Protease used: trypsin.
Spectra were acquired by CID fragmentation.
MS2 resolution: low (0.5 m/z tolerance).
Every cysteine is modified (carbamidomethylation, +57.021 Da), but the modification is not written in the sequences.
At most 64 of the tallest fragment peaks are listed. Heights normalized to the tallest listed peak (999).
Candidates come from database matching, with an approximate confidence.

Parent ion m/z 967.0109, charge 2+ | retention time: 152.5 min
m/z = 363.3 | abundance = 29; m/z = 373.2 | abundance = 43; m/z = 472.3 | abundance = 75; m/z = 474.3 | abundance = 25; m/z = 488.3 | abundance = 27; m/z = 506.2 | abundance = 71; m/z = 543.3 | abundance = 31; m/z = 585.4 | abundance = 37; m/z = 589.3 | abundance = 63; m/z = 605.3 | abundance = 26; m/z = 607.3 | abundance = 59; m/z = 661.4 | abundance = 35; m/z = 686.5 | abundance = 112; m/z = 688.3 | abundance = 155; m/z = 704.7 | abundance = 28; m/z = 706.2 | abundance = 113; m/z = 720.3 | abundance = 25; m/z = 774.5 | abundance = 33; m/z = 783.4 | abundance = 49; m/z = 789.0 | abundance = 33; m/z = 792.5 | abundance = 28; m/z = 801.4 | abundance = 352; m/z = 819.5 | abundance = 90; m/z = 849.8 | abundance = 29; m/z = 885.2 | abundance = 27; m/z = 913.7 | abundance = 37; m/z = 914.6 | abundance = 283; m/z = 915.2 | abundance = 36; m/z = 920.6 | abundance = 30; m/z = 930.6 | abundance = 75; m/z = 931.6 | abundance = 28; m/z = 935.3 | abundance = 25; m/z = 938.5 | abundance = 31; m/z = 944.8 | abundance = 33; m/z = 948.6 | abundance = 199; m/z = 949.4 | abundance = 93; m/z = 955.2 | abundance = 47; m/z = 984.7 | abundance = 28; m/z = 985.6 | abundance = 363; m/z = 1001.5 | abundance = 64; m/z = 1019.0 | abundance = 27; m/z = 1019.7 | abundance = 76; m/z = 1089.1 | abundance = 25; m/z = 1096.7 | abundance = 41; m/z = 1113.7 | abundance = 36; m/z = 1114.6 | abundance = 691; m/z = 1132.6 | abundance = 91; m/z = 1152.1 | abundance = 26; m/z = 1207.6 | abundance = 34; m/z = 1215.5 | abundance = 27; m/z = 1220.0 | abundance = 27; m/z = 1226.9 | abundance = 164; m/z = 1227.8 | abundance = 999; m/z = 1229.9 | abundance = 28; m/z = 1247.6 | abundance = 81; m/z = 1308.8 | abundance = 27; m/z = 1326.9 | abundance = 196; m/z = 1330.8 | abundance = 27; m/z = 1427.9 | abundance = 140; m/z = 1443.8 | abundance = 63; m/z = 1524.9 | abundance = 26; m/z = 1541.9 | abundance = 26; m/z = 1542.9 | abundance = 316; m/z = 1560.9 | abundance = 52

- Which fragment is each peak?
  y11 (1227.8); y10 (1114.6); y9 (985.6); y7 or b8-H2O (801.4); y14 (1542.9); y8 (914.6); b9 (948.6); y12 (1326.9); b7-H2O (688.3); y13 (1427.9); b7 or y13-NH3 2+ (706.2); y6 (686.5); b11 (1132.6); b8 (819.5); b12 (1247.6); b10 (1019.7); b9-H2O (930.6); y4 (472.3); b5 (506.2); b10-H2O (1001.5); b14-H2O (1443.8); b6-H2O (589.3); b6 (607.3); b15 (1560.9); y10-H2O (1096.7); y5 (585.4); a9 (920.6); a4 (363.3); b9-H2O iso1 (931.6); b5-H2O (488.3); b13-H2O (1330.8); y12-H2O (1308.8); y14-H2O (1524.9)

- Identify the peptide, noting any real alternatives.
  YGAVDTVIEAIDTIVMSK[Label:13C(6)15N(2)]
ID confidence: 0.99
Also possible: n/a

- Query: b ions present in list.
  b5, b6, b8, b9, b10, b11, b12 and b15.